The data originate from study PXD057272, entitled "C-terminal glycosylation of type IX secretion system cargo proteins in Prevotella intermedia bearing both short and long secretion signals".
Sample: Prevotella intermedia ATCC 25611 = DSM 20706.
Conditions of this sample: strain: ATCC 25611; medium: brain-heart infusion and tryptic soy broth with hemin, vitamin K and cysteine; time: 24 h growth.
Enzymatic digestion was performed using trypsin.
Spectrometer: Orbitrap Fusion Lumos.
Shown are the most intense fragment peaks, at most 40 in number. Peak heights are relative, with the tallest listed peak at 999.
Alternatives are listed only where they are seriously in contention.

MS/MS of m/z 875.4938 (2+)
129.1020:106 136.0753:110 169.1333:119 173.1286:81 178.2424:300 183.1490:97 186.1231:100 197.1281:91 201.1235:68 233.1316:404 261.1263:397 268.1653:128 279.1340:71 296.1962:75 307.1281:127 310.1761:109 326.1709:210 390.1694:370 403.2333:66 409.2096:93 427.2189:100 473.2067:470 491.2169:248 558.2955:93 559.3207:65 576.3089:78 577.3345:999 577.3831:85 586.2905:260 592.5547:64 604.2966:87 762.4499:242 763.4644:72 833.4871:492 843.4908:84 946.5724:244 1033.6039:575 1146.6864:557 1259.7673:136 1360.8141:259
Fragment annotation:
- y(2) +YK, 310.1761
- y(5) +PGL, 577.3345
- y(7) +GK, 762.4499
- y(8) +A, 833.4871
- y(9) +I, 946.5724
- y(10) +S, 1033.6039
- y(11) +L, 1146.6864
- y(12) +I, 1259.7673
- y(13) +T, 1360.8141
- b(2) +M[+15.9949]L, 261.1263
- b(3) +E, 390.1694
- b(4) +T, 491.2169
- b(5) +I, 604.2966
- y(1)-18, 129.1020
- b(2)-64, 197.1281
- b(3)-64, 326.1709
- b(4)-64, 427.2189
- b(4)-18, 473.2067
- b(5)-18, 586.2905
- a(2), 233.1316
- a(5), 576.3089
- parent-64^2+, 843.4908
- internal-LS-28, 173.1286
- internal-GK, 186.1231
- internal-LS, 201.1235
- internal-PGL, 268.1653
- immonium Y, 136.0753
What it could be:
  M[+15.9949]LETILSIAGKPGLYK, very strong
Matched intensity: 84%
Bond coverage: 10 of 15
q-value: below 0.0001
Measured neutral mass: 1748.973 Da
Order not shown by the fragments: M1-L2, G10-K11, P12-L14, Y15-K16